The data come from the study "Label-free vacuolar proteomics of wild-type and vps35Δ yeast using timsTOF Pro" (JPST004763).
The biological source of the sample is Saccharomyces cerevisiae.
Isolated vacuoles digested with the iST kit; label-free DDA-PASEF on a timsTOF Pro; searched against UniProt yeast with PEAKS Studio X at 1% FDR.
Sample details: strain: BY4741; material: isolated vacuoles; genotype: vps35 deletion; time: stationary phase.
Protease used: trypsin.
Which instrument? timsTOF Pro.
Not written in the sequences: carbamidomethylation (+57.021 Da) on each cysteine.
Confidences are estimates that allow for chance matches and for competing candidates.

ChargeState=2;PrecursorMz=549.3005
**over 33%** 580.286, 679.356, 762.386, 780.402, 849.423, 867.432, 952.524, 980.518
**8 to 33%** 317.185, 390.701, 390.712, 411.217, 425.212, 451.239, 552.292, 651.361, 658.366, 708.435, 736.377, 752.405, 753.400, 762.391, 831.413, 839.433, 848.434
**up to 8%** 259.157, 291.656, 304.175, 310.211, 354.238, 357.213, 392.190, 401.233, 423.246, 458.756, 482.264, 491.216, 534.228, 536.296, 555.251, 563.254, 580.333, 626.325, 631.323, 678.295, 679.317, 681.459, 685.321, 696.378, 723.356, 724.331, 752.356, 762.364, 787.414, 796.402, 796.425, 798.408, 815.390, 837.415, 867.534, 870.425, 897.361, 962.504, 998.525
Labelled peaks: 304.175: b2 +RF, 451.239: b3 +F, 580.286: b4 +E, 679.356: b5 +V, 780.402: b6 +T, 390.701: b6++, 867.432: b7 +S, 980.518: b8 +L, 401.233: y4-H2O, 563.254: b4-NH3, 762.391: b6-H2O, 849.423: b7-H2O, 425.212: b7-H2O++, 962.504: b8-H2O, 423.246: a3, 552.292: a4, 651.361: a5, 752.405: a6, 839.433: a7, 952.524: a8
ID: RFFEVTSLV (prob. 99%)
Share of listed intensity explained: 64% | Backbone bonds with an ion: 7 of 8 | Species: Saccharomyces cerevisiae | Order taken from the database: R1-F2